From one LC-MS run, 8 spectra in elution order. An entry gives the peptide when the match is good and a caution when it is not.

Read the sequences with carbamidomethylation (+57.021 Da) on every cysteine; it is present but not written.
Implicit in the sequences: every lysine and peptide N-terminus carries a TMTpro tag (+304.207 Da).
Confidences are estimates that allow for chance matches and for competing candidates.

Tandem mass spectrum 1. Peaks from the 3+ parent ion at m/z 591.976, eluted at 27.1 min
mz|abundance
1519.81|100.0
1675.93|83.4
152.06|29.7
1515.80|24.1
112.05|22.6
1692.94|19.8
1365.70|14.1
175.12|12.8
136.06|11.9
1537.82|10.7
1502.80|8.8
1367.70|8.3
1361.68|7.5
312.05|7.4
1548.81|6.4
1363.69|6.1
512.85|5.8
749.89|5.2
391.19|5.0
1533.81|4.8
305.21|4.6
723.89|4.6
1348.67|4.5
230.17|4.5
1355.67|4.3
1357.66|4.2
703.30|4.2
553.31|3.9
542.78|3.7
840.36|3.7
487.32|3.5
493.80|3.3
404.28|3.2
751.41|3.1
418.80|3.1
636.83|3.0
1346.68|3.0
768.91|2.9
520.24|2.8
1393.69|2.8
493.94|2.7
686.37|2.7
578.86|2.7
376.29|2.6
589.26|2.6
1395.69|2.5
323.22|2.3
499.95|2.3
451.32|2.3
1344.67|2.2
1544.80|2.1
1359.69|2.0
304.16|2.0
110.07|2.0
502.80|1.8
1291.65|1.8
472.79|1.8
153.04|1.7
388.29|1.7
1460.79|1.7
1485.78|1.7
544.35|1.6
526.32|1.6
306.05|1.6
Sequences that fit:
1. VKHNS[Phospho]ESER [fairly confident, 90%]
Fragment annotation: 175.12 = y_1+, 304.16 = y_2+, 391.19 = y_3+, 520.24 = y_4+, 404.28 = b_1+, 418.80 = b_2++, 487.32 = b_3++, 544.35 = b_4++, 589.26 = y_5-H3PO4+, 703.30 = y_6-H3PO4+, 840.36 = y_7-H3PO4+, 636.83 = y_8-H3PO4++, 578.86 = b_5-H3PO4++, 376.29 = a_1+, 110.07 = imm(H), 305.21 = intact tag

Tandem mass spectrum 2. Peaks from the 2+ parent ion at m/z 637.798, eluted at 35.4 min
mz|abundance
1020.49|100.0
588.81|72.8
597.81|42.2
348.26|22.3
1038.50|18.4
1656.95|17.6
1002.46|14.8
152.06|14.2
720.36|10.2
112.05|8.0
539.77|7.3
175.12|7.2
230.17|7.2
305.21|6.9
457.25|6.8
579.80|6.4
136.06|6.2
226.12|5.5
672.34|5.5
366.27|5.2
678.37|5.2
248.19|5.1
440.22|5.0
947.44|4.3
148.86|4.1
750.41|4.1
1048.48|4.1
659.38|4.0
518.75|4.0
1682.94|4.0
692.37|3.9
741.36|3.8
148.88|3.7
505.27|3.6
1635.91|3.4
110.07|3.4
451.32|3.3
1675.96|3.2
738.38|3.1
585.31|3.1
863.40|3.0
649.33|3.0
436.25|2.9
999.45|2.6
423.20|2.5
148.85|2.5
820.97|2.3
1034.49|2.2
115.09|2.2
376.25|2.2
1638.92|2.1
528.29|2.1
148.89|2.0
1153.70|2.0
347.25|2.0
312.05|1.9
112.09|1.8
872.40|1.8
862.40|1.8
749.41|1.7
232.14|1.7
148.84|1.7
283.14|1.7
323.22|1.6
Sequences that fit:
1. MS[Phospho]SGAPQGR [confident, 98%]
Fragment annotation: 175.12 = y_1+, 232.14 = y_2+, 457.25 = y_4+, 528.29 = y_5+, 585.31 = y_6+, 672.34 = y_7+, 436.25 = b_1+, 440.22 = y_4-NH3+, 741.36 = y_8-H3PO4+, 505.27 = b_2-H3PO4+, 649.33 = b_4-H3PO4+, 720.36 = b_5-H3PO4+, 588.81 = parent-H3PO4++, 226.12 = internal-GAP, 283.14 = internal-PQG, 112.09 = imm(R-NH3), 305.21 = intact tag

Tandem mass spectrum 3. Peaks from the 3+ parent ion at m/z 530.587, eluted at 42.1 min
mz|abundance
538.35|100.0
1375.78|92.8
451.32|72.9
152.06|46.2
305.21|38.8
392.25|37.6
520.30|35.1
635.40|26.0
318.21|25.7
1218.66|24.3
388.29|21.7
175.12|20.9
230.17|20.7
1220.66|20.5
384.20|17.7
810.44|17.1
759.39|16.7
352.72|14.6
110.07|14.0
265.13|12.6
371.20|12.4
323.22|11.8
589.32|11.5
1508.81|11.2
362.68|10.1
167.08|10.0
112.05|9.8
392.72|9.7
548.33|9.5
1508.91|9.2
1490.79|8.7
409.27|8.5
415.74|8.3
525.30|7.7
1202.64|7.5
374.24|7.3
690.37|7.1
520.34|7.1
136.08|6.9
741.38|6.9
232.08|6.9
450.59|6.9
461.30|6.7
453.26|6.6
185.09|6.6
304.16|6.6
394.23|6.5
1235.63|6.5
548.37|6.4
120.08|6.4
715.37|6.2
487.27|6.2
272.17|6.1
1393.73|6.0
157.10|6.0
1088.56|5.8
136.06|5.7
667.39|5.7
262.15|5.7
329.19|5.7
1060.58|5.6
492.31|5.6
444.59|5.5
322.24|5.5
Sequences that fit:
1. SQS[Phospho]TS[Phospho]PSK [leaning, 80%]
2. SQST[Phospho]S[Phospho]PSK [doubtful, 20%]
Positional isomers that this scan does not fully resolve.
Fragment annotation, assuming the first: 451.32 = y_1+, 538.35 = y_2+, 635.40 = y_3+, 318.21 = y_3++, 392.25 = b_1+, 520.30 = b_2+, 520.34 = y_2-H2O+, 352.72 = y_4-H3PO4++, 589.32 = b_3-H3PO4+, 690.37 = b_4-H3PO4+, 492.31 = a_2+, 305.21 = intact tag

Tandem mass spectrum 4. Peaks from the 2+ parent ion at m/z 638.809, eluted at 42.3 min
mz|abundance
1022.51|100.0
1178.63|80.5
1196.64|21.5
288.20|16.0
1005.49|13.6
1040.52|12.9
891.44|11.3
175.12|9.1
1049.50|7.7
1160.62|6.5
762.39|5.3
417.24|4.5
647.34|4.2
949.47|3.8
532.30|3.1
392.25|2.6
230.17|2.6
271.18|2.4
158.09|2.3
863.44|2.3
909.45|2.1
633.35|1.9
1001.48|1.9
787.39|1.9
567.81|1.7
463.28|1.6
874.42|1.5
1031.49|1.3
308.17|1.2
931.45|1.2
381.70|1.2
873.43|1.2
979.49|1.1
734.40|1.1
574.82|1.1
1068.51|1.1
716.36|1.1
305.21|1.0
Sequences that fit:
1. SAS[Phospho]TEELR [confident, 98%]
Fragment annotation: 175.12 = y_1+, 288.20 = y_2+, 417.24 = y_3+, 647.34 = y_5+, 392.25 = b_1+, 463.28 = b_2+, 158.09 = y_1-NH3+, 271.18 = y_2-NH3+, 716.36 = y_6-H3PO4+, 787.39 = y_7-H3PO4+, 532.30 = b_3-H3PO4+, 633.35 = b_4-H3PO4+, 762.39 = b_5-H3PO4+, 891.44 = b_6-H3PO4+, 305.21 = intact tag

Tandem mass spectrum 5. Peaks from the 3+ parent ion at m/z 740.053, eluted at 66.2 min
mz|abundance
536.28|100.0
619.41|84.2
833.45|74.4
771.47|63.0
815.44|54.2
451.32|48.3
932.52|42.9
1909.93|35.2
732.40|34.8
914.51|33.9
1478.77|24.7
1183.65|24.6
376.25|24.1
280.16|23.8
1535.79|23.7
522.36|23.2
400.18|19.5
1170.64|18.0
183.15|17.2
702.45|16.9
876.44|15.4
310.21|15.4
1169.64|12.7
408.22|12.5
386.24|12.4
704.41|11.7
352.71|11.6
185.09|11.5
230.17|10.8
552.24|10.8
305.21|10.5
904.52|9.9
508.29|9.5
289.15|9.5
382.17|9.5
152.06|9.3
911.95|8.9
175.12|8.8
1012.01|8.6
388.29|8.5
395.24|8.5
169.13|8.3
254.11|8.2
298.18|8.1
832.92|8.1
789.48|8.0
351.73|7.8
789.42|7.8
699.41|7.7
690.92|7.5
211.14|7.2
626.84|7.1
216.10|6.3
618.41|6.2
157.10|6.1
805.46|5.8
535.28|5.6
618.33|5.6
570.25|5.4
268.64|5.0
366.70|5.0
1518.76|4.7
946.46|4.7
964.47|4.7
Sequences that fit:
1. ACPVTVPSSQST[Phospho]PAK [confident, 98%]
Fragment annotation: 451.32 = y_1+, 522.36 = y_2+, 619.41 = y_3+, 310.21 = y_3++, 376.25 = b_1+, 536.28 = b_2+, 732.40 = b_4+, 833.45 = b_5+, 932.52 = b_6+, 702.45 = y_4-H3PO4+, 351.73 = y_4-H3PO4++, 789.48 = y_5-H3PO4+, 395.24 = y_5-H3PO4++, 815.44 = b_5-H2O+, 914.51 = b_6-H2O+, 508.29 = a_2+, 704.41 = a_4+, 805.46 = a_5+, 904.52 = a_6+, 157.10 = internal-PS-CO, 185.09 = internal-PS, 216.10 = internal-SQ, 280.16 = internal-PVT-H2O, 298.18 = internal-PVT, 400.18 = internal-PSSQ, 305.21 = intact tag

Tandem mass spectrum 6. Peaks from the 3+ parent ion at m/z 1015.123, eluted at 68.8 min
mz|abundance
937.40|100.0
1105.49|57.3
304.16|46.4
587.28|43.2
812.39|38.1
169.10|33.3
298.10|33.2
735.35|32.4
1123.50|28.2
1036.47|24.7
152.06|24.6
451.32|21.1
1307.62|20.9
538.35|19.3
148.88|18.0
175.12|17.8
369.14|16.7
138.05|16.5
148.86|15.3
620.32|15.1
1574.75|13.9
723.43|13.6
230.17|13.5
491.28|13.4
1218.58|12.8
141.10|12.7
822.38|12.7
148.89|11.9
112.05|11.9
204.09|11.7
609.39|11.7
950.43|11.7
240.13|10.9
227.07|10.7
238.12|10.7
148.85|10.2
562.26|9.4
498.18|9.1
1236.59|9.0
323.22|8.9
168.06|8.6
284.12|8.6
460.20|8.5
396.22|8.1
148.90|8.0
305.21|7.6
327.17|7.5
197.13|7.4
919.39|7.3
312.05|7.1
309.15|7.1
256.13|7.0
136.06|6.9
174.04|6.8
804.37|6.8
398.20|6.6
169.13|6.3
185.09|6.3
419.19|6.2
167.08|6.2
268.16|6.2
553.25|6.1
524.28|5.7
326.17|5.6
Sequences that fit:
1. GEEDSDVSLAPAVQQM[Oxidation]SS[Phospho]PQPADER [leaning, 80%]
2. GEEDSDVSLAPAVQQM[Oxidation]S[Phospho]SPQPADER [doubtful, 20%]
Positional isomers that this scan does not fully resolve.
Fragment annotation, assuming the first: 175.12 = y_1+, 304.16 = y_2+, 419.19 = y_3+, 587.28 = y_5+, 812.39 = y_7+, 491.28 = b_2+, 620.32 = b_3+, 735.35 = b_4+, 822.38 = b_5+, 937.40 = b_6+, 1036.47 = b_7+, 1123.50 = b_8+, 1236.59 = b_9+, 1307.62 = b_10+, 804.37 = b_5-H2O+, 919.39 = b_6-H2O+, 1105.49 = b_8-H2O+, 1218.58 = b_9-H2O+, 141.10 = internal-AP-CO, 169.10 = internal-AP, 240.13 = internal-APA, 268.16 = internal-PAV, 284.12 = internal-PAD, 396.22 = internal-PAVQ, 524.28 = internal-PAVQQ, 305.21 = intact tag

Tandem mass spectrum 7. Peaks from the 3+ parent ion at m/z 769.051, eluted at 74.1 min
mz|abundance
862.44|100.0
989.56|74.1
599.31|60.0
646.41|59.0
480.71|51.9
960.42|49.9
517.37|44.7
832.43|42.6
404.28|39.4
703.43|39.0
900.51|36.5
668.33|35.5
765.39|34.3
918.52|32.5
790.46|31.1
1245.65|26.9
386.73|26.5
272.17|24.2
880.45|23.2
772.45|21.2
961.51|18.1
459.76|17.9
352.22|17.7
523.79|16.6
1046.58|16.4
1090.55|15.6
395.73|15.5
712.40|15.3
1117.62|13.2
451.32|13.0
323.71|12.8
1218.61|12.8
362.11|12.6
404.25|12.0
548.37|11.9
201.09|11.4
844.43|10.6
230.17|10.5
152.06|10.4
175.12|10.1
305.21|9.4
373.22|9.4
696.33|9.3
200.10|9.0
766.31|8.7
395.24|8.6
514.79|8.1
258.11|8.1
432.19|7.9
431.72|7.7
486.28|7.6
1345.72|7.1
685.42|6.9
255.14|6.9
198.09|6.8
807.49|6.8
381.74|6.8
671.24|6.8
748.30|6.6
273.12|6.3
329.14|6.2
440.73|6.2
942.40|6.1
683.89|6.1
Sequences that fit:
1. VLEGSQAGAEVPPS[Phospho]PETPR [confident, 99%]
Fragment annotation: 175.12 = y_1+, 272.17 = y_2+, 373.22 = y_3+, 599.31 = y_5+, 766.31 = y_6+, 432.19 = y_7++, 960.42 = y_8+, 480.71 = y_8++, 404.28 = b_1+, 517.37 = b_2+, 646.41 = b_3+, 703.43 = b_4+, 790.46 = b_5+, 918.52 = b_6+, 989.56 = b_7+, 1046.58 = b_8+, 1117.62 = b_9+, 1345.72 = b_11+, 255.14 = y_2-NH3+, 668.33 = y_6-H3PO4+, 748.30 = y_6-H2O+, 765.39 = y_7-H3PO4+, 862.44 = y_8-H3PO4+, 942.40 = y_8-H2O+, 431.72 = y_8-H3PO4++, 961.51 = y_9-H3PO4+, 1090.55 = y_10-H3PO4+, 1218.61 = y_12-H3PO4+, 685.42 = b_4-H2O+, 772.45 = b_5-H2O+, 900.51 = b_6-H2O+, 200.10 = internal-QA, 201.09 = internal-AE, 258.11 = internal-GAE, 273.12 = internal-GSQ, 329.14 = internal-AGAE, 362.11 = internal-PPS[Phospho], 305.21 = intact tag

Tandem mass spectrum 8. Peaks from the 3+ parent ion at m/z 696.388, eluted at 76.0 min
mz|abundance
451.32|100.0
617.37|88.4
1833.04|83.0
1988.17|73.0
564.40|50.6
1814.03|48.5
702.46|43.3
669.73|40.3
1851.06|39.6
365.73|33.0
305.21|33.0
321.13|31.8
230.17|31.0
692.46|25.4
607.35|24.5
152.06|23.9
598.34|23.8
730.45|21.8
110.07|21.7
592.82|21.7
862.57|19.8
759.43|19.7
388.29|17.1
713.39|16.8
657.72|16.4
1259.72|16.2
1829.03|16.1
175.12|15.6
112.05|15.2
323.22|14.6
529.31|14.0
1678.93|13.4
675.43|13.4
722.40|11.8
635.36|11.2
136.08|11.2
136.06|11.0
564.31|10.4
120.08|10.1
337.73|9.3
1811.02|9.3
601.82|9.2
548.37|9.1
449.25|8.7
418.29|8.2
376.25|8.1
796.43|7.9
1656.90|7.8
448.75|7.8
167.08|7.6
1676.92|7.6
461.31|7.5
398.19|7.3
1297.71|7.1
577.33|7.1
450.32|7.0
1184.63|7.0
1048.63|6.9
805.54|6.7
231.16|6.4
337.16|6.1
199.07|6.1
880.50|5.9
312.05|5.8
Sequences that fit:
1. RSS[Phospho]LPNGEGLQLK [leaning, 80%]
2. RS[Phospho]SLPNGEGLQLK [doubtful, 20%]
Positional isomers that this scan does not fully resolve.
Fragment annotation, assuming the first: 451.32 = y_1+, 564.40 = y_2+, 692.46 = y_3+, 805.54 = y_4+, 862.57 = y_5+, 1048.63 = y_7+, 1259.72 = y_9+, 461.31 = b_1+, 231.16 = b_1++, 675.43 = y_3-NH3+, 617.37 = b_3-H3PO4+, 730.45 = b_4-H3PO4+, 365.73 = b_4-H3PO4++, 564.31 = b_8-H3PO4++, 1184.63 = b_9-H3PO4+, 592.82 = b_9-H3PO4++, 1297.71 = b_10-H3PO4+, 713.39 = b_11-H3PO4++, 305.21 = intact tag

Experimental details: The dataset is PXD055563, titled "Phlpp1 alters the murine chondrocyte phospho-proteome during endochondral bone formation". Biological source: Mus musculus. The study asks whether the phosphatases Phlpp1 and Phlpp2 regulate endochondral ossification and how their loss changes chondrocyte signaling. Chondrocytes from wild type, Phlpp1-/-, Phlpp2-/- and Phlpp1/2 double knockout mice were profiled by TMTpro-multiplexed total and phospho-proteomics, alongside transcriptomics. Sample details: material: chondrocytes; extract: phosphopeptide enriched (Fe-NTA); fraction: 01. Protein cleavage by trypsin. The measurements were made on Orbitrap Fusion Lumos.